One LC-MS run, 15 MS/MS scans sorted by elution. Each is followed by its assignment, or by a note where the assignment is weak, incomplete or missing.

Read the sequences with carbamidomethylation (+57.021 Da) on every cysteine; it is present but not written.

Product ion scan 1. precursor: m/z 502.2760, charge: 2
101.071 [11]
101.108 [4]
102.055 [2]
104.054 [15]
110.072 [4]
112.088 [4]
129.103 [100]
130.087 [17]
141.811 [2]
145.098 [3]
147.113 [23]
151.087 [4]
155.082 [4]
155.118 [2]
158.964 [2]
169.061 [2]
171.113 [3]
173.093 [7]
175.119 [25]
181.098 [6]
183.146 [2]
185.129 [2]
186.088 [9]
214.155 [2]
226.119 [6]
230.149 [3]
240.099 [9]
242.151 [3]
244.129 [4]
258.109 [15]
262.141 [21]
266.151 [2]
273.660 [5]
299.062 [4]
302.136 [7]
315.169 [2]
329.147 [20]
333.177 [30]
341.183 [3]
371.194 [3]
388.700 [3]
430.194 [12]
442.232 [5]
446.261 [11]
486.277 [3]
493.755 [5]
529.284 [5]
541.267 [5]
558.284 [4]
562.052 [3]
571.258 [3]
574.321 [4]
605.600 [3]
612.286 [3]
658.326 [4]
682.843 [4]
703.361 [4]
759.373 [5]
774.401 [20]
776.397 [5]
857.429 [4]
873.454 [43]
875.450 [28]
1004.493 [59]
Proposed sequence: KTAEQIADK
Est. probability: 99%
Protein: Flagellar motor switch protein FliN (HMPREF9195_01569, A0AA87NQ02) | Precursor neutral mass: 1002.537 Da
Labelled peaks: 101.071 -> imm(Q) | 101.108 -> a1 | 102.055 -> imm(E) | 129.103 -> y1-H2O | 130.087 -> y1-NH3 | 147.113 -> y1 | 230.149 -> b2 | 244.129 -> y2-H2O | 262.141 -> y2 | 302.136 -> int TAE | 315.169 -> y3-H2O | 329.147 -> int AEQ | 333.177 -> y3 | 371.194 -> int EQI | 430.194 -> int TAEQ | 442.232 -> int AEQI | 446.261 -> y4 | 493.755 -> precursor-NH3^2 | 541.267 -> b5-NH3 | 558.284 -> b5 | 574.321 -> y5 | 703.361 -> y6 | 774.401 -> y7 | 857.429 -> b8 | 875.450 -> y8

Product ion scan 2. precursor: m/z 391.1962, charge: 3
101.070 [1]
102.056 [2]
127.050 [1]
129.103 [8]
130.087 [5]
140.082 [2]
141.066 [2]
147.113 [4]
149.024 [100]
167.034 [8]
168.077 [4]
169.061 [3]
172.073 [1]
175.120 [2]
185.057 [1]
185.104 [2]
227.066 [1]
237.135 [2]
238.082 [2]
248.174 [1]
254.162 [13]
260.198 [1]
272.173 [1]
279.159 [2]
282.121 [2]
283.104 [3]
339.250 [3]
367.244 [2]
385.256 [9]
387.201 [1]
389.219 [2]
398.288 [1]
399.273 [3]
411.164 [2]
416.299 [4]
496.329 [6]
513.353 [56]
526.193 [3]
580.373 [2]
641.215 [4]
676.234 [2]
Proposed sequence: QGNEDDPRIK
Est. probability: 90%
Protein: Lipoprotein (HMPREF9195_02372, A0AA87NN64) | Precursor neutral mass: 1170.567 Da
Labelled peaks: 101.070 -> a1 | 102.056 -> imm(E) | 129.103 -> y1-H2O | 130.087 -> y1-NH3 | 147.113 -> y1 | 168.077 -> b2-H2O | 169.061 -> b2-NH3 | 260.198 -> y2 | 282.121 -> b3-H2O | 283.104 -> b3-NH3 | 367.244 -> int PRI | 398.288 -> y3-H2O | 399.273 -> y3-NH3 | 411.164 -> b4-H2O | 416.299 -> y3 | 496.329 -> y4-NH3 | 513.353 -> y4 | 526.193 -> b5-H2O | 641.215 -> b6-H2O

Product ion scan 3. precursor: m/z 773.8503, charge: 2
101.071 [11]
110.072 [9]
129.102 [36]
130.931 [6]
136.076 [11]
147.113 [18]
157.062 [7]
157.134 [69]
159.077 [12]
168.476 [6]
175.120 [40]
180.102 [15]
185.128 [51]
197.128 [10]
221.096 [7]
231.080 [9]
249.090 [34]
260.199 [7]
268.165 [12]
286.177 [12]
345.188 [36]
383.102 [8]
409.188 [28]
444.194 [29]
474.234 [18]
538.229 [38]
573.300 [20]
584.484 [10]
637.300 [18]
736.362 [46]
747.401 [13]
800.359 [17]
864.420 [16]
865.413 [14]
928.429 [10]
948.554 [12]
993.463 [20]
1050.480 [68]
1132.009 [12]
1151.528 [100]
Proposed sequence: ALM[+15.9949]TGEQYVESM[+15.9949]R
Est. probability: 75%
Alternative assignments: ALTM[+15.9949]GEQYVESM[+15.9949]R - 20%
The order of two neighbouring residues is in doubt.
Precursor neutral mass: 1545.686 Da
Labelled peaks (best match): 101.071 -> imm(Q) | 136.076 -> imm(Y) | 157.134 -> a2 | 175.120 -> y1 | 185.128 -> b2 | 268.165 -> b3-CH4SO | 345.188 -> y3-CH4SO | 409.188 -> y3 | 474.234 -> y4-CH4SO | 538.229 -> y4 | 573.300 -> y5-CH4SO | 637.300 -> y5 | 736.362 -> y6-CH4SO | 800.359 -> y6 | 864.420 -> y7-CH4SO | 928.429 -> y7 | 993.463 -> y8-CH4SO

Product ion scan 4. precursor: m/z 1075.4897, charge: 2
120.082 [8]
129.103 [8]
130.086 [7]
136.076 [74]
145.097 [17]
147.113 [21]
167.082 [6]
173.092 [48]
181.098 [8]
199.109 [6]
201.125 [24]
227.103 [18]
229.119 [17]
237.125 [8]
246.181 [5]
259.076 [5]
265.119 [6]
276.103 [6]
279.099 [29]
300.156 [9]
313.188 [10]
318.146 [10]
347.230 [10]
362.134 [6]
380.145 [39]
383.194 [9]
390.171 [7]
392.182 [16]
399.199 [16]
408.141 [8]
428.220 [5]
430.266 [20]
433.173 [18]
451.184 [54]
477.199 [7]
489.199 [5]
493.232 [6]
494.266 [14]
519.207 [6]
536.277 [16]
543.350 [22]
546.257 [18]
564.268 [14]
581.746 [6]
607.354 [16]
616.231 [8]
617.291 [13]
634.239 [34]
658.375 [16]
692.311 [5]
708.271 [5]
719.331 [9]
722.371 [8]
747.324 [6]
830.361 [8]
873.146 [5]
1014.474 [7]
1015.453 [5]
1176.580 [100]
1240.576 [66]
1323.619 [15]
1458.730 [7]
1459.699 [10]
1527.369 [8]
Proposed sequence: ATYDLAQM[+15.9949]PEYEDLM[+15.9949]TVK
Est. probability: 99%
Protein: 4-hydroxybutyryl-CoA dehydratase/vinylacetyl-CoA-Delta-isomerase (HMPREF9195_01869, A0AA87NQI7) | Precursor neutral mass: 2148.965 Da
Labelled peaks: 129.103 -> y1-H2O | 130.086 -> y1-NH3 | 136.076 -> imm(Y) | 145.097 -> a2 | 147.113 -> y1 | 173.092 -> b2 | 199.109 -> int PE-CO | 201.125 -> int TV | 227.103 -> int PE | 229.119 -> int DL | 237.125 -> int TY-CO | 246.181 -> y2 | 265.119 -> int TY | 276.103 -> int QM[+15.9949] | 279.099 -> int YD | 300.156 -> int DLA | 313.188 -> int LAQ | 318.146 -> b3-H2O | 347.230 -> y3 | 362.134 -> int TYD-H2O | 380.145 -> int TYD | 392.182 -> int YDL | 408.141 -> int YED | 430.266 -> y4-CH4SO | 433.173 -> b4-H2O | 451.184 -> b4 | 477.199 -> int DLM[+15.9949]T | 493.232 -> int TYDL | 494.266 -> y4 | 519.207 -> int PEYE | 536.277 -> a5 | 543.350 -> y5-CH4SO | 546.257 -> b5-H2O | 564.268 -> b5 | 607.354 -> y5 | 617.291 -> b6-H2O | 634.239 -> int PEYED | 658.375 -> y6-CH4SO | 722.371 -> y6 | 747.324 -> int PEYEDL | 1014.474 -> y8 | 1176.580 -> y10-CH4SO | 1240.576 -> y10 | 1323.619 -> y11-CH4SO

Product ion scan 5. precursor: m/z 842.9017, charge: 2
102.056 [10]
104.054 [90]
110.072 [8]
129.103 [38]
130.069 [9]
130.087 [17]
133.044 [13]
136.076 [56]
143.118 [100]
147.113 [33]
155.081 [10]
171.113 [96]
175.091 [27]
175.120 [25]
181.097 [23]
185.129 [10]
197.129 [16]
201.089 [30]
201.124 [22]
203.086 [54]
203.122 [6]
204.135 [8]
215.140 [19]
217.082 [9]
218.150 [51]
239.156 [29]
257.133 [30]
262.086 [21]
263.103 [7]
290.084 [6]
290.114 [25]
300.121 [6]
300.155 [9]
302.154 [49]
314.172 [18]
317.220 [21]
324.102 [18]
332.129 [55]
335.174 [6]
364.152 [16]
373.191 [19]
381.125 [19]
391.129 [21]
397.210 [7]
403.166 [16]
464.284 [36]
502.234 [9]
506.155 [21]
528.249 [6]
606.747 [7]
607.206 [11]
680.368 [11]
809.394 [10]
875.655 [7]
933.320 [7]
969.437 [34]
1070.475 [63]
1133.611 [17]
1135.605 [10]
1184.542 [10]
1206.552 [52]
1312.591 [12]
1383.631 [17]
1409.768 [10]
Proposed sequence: AVMAELTCETDFVAK
Est. probability: 99%
Protein: Elongation factor Ts (tsf, A0AA87TEG1) | Precursor neutral mass: 1683.789 Da
Labelled peaks: 102.056 -> imm(E) | 104.054 -> imm(M) | 129.103 -> y1-H2O | 130.087 -> y1-NH3 | 133.044 -> imm(C(cam)) | 143.118 -> a2 | 147.113 -> y1 | 171.113 -> b2 | 175.091 -> int MA-CO | 197.129 -> int LT-H2O | 201.089 -> int AE | 201.124 -> y2-NH3 | 203.086 -> int MA | 215.140 -> int LT | 217.082 -> int TD | 218.150 -> y2 | 262.086 -> int TC | 263.103 -> int DF | 302.154 -> b3 | 314.172 -> int AEL | 317.220 -> y3 | 332.129 -> int MAE | 364.152 -> int TDF | 373.191 -> b4 | 391.129 -> int TCE | 464.284 -> y4 | 502.234 -> b5 | 506.155 -> int CETD | 680.368 -> y6 | 809.394 -> y7 | 969.437 -> y8 | 1070.475 -> y9 | 1312.591 -> y11 | 1383.631 -> y12

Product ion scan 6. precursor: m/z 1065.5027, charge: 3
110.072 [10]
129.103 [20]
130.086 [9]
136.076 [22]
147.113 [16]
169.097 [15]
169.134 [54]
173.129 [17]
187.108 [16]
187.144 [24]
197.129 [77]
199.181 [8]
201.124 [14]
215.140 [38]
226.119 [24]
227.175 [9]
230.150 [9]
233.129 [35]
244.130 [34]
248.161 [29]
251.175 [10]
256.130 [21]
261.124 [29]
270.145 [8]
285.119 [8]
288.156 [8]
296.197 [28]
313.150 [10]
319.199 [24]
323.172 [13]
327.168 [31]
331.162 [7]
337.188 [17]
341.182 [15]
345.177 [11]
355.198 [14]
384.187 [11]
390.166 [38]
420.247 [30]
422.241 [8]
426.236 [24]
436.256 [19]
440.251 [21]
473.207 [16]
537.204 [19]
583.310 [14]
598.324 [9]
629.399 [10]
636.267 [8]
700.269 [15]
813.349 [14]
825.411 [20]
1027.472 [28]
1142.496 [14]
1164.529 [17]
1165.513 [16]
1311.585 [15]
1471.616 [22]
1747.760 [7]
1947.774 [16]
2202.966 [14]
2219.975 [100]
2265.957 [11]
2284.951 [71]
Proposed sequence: ITVSGVSAPVPYEM[+15.9949]YLCFHSDGNAYTATK
Est. probability: 90%
Protein: Lipoprotein (HMPREF9195_00857, A0AA87NMN1) | Precursor neutral mass: 3193.486 Da
Labelled peaks: 110.072 -> imm(H) | 129.103 -> y1-H2O | 130.086 -> y1-NH3 | 136.076 -> imm(Y) | 147.113 -> y1 | 187.144 -> a2 | 197.129 -> b2-H2O | 215.140 -> b2 | 226.119 -> int VSG-H2O | 230.150 -> y2-H2O | 244.130 -> int VSG | 248.161 -> y2 | 256.130 -> int SAP | 270.145 -> int TVS-H2O | 288.156 -> int TVS | 296.197 -> b3-H2O | 319.199 -> y3 | 331.162 -> int SGVS | 345.177 -> int TVSG | 355.198 -> int VSAP | 390.166 -> int PYE | 420.247 -> y4 | 440.251 -> b5-H2O | 537.204 -> int PYEM[+15.9949] | 583.310 -> y5 | 700.269 -> int PYEM[+15.9949]Y | 813.349 -> int PYEM[+15.9949]YL | 825.411 -> y8 | 1027.472 -> y10 | 1142.496 -> y19^2 | 1164.529 -> y11 | 1311.585 -> y12 | 1471.616 -> y13 | 1747.760 -> y15 | 2219.975 -> y19-CH4SO | 2265.957 -> y19-H2O

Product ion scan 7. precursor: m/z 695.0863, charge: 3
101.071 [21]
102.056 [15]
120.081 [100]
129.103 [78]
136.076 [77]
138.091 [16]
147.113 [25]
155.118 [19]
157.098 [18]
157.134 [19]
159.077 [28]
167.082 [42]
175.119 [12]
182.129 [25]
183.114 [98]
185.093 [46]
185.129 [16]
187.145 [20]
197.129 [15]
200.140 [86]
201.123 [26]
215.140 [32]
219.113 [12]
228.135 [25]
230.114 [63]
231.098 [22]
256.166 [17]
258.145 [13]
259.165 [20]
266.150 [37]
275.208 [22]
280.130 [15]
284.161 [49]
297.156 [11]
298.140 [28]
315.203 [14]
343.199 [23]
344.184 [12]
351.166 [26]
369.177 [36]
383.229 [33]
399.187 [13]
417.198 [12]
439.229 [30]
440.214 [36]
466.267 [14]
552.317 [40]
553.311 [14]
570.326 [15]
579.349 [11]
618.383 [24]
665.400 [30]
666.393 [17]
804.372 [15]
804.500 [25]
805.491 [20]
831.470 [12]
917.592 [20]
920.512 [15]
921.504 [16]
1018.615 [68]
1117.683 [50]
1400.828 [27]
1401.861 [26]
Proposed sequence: QVSAAILPSVVTLSVTEIKK
Est. probability: 90%
Protein: Peptidase Do (HMPREF9195_00535, A0AA87NSB3) | Precursor neutral mass: 2082.237 Da
Labelled peaks: 101.071 -> a1 | 102.056 -> imm(E) | 129.103 -> y1-H2O | 147.113 -> y1 | 200.140 -> a2 | 228.135 -> b2 | 230.114 -> int SAA | 256.166 -> int AAI | 258.145 -> int VSA | 266.150 -> int PSV-H2O | 275.208 -> y2 | 284.161 -> int PSV | 297.156 -> b3-H2O | 298.140 -> b3-NH3 | 343.199 -> int SAAI | 344.184 -> int TEI | 369.177 -> b4-NH3 | 383.229 -> int PSVV | 417.198 -> int SVTE | 439.229 -> b5-H2O | 440.214 -> b5-NH3 | 552.317 -> b6-H2O | 570.326 -> b6 | 618.383 -> y5 | 665.400 -> b7-H2O | 805.491 -> y15-NH3^2 | 1018.615 -> y9 | 1117.683 -> y10 | 1400.828 -> y13

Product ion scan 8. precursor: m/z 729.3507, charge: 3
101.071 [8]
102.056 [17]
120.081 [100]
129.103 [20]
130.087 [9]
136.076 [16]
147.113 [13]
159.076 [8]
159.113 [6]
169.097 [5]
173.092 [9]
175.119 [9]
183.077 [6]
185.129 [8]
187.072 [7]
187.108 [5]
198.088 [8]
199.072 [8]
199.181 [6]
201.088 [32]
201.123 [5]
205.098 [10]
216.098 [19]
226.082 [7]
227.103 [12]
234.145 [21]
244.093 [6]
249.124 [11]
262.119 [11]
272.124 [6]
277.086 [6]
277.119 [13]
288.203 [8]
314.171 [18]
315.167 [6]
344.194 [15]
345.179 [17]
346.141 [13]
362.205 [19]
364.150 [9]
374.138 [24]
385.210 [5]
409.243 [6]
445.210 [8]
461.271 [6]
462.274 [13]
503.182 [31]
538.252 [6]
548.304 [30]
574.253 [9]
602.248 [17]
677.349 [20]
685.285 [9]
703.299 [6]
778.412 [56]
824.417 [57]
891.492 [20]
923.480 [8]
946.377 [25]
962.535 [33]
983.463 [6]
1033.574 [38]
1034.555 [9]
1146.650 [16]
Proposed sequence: FGIPEM[+15.9949]EVTNEVFESVQSK
Est. probability: 99%
Protein: Ornithine carbamoyltransferase (HMPREF9195_01151, A0AA87TEX5) | Precursor neutral mass: 2185.030 Da
Labelled peaks: 101.071 -> imm(Q) | 102.056 -> imm(E) | 120.081 -> imm(F) | 129.103 -> y1-H2O | 130.087 -> y1-NH3 | 147.113 -> y1 | 173.092 -> y3-NH3^2 | 205.098 -> b2 | 234.145 -> y2 | 315.167 -> int VTN | 344.194 -> y3-H2O | 345.179 -> y3-NH3 | 346.141 -> int FES-H2O | 362.205 -> y3 | 364.150 -> int FES | 374.138 -> int PEM[+15.9949] | 461.271 -> y4 | 503.182 -> int PEM[+15.9949]E | 548.304 -> y5 | 602.248 -> int PEM[+15.9949]EV | 677.349 -> y6 | 703.299 -> int PEM[+15.9949]EVT | 824.417 -> y7 | 923.480 -> y8

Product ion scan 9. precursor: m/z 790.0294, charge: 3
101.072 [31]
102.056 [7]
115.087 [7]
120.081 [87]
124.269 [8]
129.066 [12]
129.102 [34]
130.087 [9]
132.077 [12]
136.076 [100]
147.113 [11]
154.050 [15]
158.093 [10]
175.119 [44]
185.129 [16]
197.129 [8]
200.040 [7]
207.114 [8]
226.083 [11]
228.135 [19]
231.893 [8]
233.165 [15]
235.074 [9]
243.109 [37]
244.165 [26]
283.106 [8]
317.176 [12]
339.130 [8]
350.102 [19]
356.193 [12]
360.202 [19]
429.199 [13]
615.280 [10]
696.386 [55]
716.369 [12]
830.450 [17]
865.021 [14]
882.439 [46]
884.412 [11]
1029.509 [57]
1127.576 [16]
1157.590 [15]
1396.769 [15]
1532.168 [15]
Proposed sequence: SM[+15.9949]DAQQATQYAQFADNIFFR
Est. probability: 90%
Protein: 3-hydroxybutyryl-CoA dehydratase (HMPREF9195_00257, A0AA87TFH5) | Precursor neutral mass: 2367.066 Da
Labelled peaks: 101.072 -> imm(Q) | 120.081 -> imm(F) | 136.076 -> imm(Y) | 158.093 -> y1-NH3 | 175.119 -> y1 | 228.135 -> int NI | 235.074 -> b2 | 350.102 -> b3 | 696.386 -> y5 | 882.439 -> y7 | 1029.509 -> y8 | 1157.590 -> y9

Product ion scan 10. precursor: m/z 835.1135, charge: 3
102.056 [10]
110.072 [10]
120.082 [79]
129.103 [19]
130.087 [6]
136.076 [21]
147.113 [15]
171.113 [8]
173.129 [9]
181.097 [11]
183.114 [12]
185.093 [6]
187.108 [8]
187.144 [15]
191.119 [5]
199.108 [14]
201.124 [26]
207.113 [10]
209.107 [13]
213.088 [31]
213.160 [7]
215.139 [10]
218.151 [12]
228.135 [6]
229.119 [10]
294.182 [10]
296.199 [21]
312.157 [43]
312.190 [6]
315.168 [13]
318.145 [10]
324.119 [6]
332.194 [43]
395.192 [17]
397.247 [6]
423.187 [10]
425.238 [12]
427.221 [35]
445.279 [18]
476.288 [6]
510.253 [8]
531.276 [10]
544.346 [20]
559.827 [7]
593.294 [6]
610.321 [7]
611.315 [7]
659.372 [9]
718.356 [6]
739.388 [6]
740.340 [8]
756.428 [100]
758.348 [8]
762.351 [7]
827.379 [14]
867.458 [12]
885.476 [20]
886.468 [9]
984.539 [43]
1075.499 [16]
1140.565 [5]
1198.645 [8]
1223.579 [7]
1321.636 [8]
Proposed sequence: ISIPTLDTTESFTIVEPDVINAK
Est. probability: 99%
Protein: Uncharacterized protein (HMPREF9195_00888, A0AA87NR89) | Precursor neutral mass: 2502.319 Da
Labelled peaks: 102.056 -> imm(E) | 120.082 -> imm(F) | 129.103 -> y1-H2O | 130.087 -> y1-NH3 | 147.113 -> y1 | 171.113 -> int PT-CO | 173.129 -> a2 | 181.097 -> int PT-H2O | 183.114 -> b2-H2O | 185.093 -> int PD-CO | 187.144 -> int TL-CO | 199.108 -> int PT | 201.124 -> b2 | 213.088 -> int PD | 213.160 -> int IV | 215.139 -> int TL | 218.151 -> y2 | 228.135 -> int IN | 229.119 -> int LD | 296.199 -> b3-H2O | 312.157 -> int PDV | 315.168 -> y3-NH3 | 332.194 -> y3 | 425.238 -> int PDVI | 427.221 -> int PTLD | 445.279 -> y4 | 544.346 -> y5 | 610.321 -> int PDVINA | 659.372 -> y6 | 756.428 -> y7 | 867.458 -> y8-H2O | 885.476 -> y8 | 984.539 -> y9

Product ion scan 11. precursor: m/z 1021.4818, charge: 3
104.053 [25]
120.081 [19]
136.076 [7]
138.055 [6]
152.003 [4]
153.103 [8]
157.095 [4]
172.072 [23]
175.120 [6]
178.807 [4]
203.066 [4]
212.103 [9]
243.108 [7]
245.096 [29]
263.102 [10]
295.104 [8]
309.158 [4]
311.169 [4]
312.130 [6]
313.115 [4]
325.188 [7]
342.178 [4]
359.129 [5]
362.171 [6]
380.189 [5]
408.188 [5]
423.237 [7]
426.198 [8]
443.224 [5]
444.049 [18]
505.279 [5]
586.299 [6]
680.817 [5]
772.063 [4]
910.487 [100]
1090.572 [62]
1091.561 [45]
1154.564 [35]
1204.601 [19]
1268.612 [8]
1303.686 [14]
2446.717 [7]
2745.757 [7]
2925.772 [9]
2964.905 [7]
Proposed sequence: GNASLVDFVADSDSSMVVNPM[+15.9949]PNLYFTR
Est. probability: 90%
Protein: Arginine deiminase (arcA, A0AA87TEY8) | Precursor neutral mass: 3061.424 Da
Labelled peaks: 104.053 -> imm(M) | 120.081 -> imm(F) | 136.076 -> imm(Y) | 172.072 -> b2 | 175.120 -> y1 | 203.066 -> int DS | 212.103 -> int NP | 243.108 -> b3 | 245.096 -> int PM[+15.9949] | 263.102 -> int DF | 311.169 -> int VNP | 312.130 -> b4-H2O | 313.115 -> b4-NH3 | 325.188 -> int PNL | 362.171 -> int VDF | 423.237 -> y3 | 426.198 -> b5-NH3 | 443.224 -> b5 | 586.299 -> y4 | 910.487 -> y7 | 1090.572 -> y9-CH4SO | 1154.564 -> y9 | 1268.612 -> y10 | 1303.686 -> y11-CH4SO

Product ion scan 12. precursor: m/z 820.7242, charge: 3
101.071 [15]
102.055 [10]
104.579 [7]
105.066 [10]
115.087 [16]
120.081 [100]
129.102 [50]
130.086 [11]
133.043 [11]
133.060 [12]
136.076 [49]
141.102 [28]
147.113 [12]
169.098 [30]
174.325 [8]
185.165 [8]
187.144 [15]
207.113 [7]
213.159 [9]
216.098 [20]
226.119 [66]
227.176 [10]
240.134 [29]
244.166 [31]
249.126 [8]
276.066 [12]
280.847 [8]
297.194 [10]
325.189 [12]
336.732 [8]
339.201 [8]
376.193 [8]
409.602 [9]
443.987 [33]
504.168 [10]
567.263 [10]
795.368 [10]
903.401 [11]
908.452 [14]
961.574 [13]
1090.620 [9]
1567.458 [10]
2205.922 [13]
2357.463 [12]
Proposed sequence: SQFDM[+15.9949]DLFLDPQVIIDCYPK
Est. probability: 90%
Protein: Flavin reductase like domain-containing protein (HMPREF9195_00691, A0AA87TFD9) | Precursor neutral mass: 2459.151 Da
Labelled peaks: 101.071 -> imm(Q) | 120.081 -> imm(F) | 129.102 -> y1-H2O | 130.086 -> y1-NH3 | 133.043 -> imm(C(cam)) | 136.076 -> imm(Y) | 147.113 -> y1 | 216.098 -> b2 | 244.166 -> y2 | 325.189 -> int PQV | 567.263 -> y4 | 795.368 -> y6 | 908.452 -> y7

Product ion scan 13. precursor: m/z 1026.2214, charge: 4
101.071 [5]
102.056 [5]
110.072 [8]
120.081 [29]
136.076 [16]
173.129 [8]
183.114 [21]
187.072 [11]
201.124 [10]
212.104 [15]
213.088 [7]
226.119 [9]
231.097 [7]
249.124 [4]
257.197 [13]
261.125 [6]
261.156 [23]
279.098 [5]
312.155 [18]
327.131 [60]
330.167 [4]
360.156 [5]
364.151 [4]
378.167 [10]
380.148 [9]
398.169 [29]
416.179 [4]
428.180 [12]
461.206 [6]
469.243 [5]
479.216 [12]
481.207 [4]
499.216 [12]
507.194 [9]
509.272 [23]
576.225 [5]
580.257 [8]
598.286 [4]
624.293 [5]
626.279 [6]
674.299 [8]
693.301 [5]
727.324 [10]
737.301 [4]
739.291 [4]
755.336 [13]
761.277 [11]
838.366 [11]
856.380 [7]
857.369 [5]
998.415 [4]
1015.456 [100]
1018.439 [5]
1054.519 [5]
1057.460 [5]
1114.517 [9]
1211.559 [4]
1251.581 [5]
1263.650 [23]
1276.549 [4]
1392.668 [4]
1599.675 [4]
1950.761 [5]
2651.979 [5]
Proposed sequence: VTEFTDYVTPNDAVETGEQFANFFQHVPYMDTFNK
Est. probability: 90%
Protein: Lipoprotein (HMPREF9195_02372, A0AA87NN64) | Precursor neutral mass: 4100.856 Da
Labelled peaks: 101.071 -> imm(Q) | 102.056 -> imm(E) | 110.072 -> imm(H) | 120.081 -> imm(F) | 136.076 -> imm(Y) | 173.129 -> a2 | 183.114 -> b2-H2O | 187.072 -> int DA | 201.124 -> b2 | 212.104 -> int PN | 213.088 -> int TE-H2O | 231.097 -> int TE | 249.124 -> int FT | 261.125 -> int PY | 261.156 -> y2 | 279.098 -> int DY | 312.155 -> b3-H2O | 327.131 -> int PND | 330.167 -> b3 | 364.151 -> int FTD | 378.167 -> y6^2 | 380.148 -> int TDY | 398.169 -> int PNDA | 416.179 -> int TGEQ | 428.180 -> int TPND | 479.216 -> int TEFT | 507.194 -> int PYMD | 509.272 -> y4 | 624.293 -> y5 | 626.279 -> int PNDAVE | 693.301 -> b6 | 755.336 -> y6 | 838.366 -> b7-H2O | 856.380 -> b7 | 998.415 -> y8-NH3 | 1015.456 -> y8 | 1114.517 -> y9 | 1251.581 -> y10

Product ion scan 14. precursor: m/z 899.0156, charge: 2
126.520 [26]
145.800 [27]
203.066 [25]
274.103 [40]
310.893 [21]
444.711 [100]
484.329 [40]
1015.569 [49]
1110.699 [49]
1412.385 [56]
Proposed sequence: SDAVESVVAALSAIVPIR
Est. probability: 60%
Precursor neutral mass: 1796.017 Da
Labelled peaks: 203.066 -> b2 | 274.103 -> b3 | 484.329 -> y4

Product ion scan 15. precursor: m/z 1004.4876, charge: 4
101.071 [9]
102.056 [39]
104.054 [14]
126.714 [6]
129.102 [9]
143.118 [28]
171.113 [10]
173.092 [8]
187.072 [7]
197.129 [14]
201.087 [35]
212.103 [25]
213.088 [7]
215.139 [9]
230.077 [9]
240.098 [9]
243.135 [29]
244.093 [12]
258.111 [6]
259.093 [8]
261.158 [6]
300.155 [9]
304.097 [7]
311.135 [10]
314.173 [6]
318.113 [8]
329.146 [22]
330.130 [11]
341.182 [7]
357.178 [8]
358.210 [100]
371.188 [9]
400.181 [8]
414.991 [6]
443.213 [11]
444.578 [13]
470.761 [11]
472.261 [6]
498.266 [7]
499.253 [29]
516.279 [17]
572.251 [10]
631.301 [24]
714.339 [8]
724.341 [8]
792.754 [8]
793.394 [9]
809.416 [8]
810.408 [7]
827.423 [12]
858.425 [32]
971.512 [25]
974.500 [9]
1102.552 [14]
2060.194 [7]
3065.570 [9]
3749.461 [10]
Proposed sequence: AVDNVNTIIAEELEGMDALEQAEIDQTMLNLDGTPNK
Est. probability: 90%
Protein: Enolase (eno, A0AA87NK67) | Precursor neutral mass: 4013.921 Da
Labelled peaks: 101.071 -> imm(Q) | 102.056 -> imm(E) | 104.054 -> imm(M) | 129.102 -> y1-H2O | 143.118 -> a2 | 171.113 -> b2 | 173.092 -> int AE-CO | 187.072 -> int EG | 197.129 -> int TI-H2O | 201.087 -> int AE | 212.103 -> int PN | 215.139 -> int TI | 230.077 -> int DN | 243.135 -> int EL | 244.093 -> int DQ | 259.093 -> int EE | 261.158 -> y2 | 300.155 -> int LEG | 304.097 -> int GMD | 314.173 -> int IAE | 318.113 -> int EGM | 329.146 -> int VDN | 330.130 -> int AEE | 341.182 -> y3-NH3 | 357.178 -> int IDQ | 358.210 -> y3 | 371.188 -> int LEQ | 400.181 -> b4 | 443.213 -> int IAEE | 472.261 -> int MLNL | 498.266 -> y5-H2O | 499.253 -> b5 | 516.279 -> y5 | 631.301 -> y6 | 714.339 -> b7 | 809.416 -> b8-H2O | 810.408 -> b8-NH3 | 827.423 -> b8 | 858.425 -> y8 | 971.512 -> y9 | 1102.552 -> y10

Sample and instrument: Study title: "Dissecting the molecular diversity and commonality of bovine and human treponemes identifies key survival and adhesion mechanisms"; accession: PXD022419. Sample conditions: material: cell pellet. enzyme=trypsin. The peptides were measured on Q Exactive.